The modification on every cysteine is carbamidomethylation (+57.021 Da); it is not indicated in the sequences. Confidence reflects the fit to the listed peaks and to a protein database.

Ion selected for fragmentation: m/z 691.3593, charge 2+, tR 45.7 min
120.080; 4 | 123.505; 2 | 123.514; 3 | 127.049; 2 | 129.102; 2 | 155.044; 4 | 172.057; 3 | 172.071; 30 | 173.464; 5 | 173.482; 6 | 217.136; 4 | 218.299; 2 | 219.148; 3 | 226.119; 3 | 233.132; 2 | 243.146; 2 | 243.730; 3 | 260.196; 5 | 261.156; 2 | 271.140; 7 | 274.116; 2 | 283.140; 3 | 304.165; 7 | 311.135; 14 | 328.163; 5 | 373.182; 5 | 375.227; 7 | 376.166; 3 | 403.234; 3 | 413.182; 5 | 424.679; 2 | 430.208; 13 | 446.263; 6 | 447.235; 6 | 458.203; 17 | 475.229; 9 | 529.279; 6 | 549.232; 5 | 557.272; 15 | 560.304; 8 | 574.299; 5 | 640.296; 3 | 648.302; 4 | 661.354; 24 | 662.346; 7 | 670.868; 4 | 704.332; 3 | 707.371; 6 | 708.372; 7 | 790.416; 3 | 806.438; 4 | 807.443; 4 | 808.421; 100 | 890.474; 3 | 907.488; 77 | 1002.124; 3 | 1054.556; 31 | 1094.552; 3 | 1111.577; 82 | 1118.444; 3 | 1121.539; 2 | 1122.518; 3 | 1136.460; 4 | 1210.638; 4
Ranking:
  GNVGFVFTNADLK - 99%
Molecular formula: C63H96N16O19; Calculated mass: 1380.7038 Da; Matched intensity: 78%; Backbone bonds with an ion: 10 of 12; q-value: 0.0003; Protein: 60S acidic ribosomal protein P0 (rpp0, B6K7X3); Protein positions: 82-94; Taxon: Schizosaccharomyces japonicus; Residues the ladder does not order: G1-N2, L12-K13
What each peak is:
| m/z | ion |
|---|---|
| 120.080 | imm. F |
| 129.102 | y1-H2O |
| 155.044 | b2-NH3 |
| 172.071 | b2 |
| 243.146 | a3 |
| 260.196 | y2 |
| 271.140 | b3 |
| 304.165 | internal VGF |
| 311.135 | b4-NH3 |
| 328.163 | b4 |
| 375.227 | y3 |
| 403.234 | internal VGFV |
| 446.263 | y4 |
| 447.235 | a5 |
| 458.203 | b5-NH3 |
| 475.229 | b5 |
| 557.272 | b6-NH3 |
| 560.304 | y5 |
| 574.299 | b6 |
| 661.354 | y6 |
| 704.332 | b7-NH3 |
| 790.416 | y7-H2O |
| 808.421 | y7 |
| 890.474 | y8-NH3 |
| 907.488 | y8 |
| 1054.556 | y9 |
| 1094.552 | y10-NH3 |
| 1111.577 | y10 |
| 1122.518 | b11 |
| 1210.638 | y11 |

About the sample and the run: The material is from Schizosaccharomyces japonicus. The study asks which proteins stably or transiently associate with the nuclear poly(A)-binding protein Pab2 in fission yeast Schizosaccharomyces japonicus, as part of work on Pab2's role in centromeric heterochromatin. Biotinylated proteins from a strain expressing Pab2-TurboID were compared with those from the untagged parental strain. The protein sample was treated with trypsin for digestion. Measured on Orbitrap Fusion (HCD).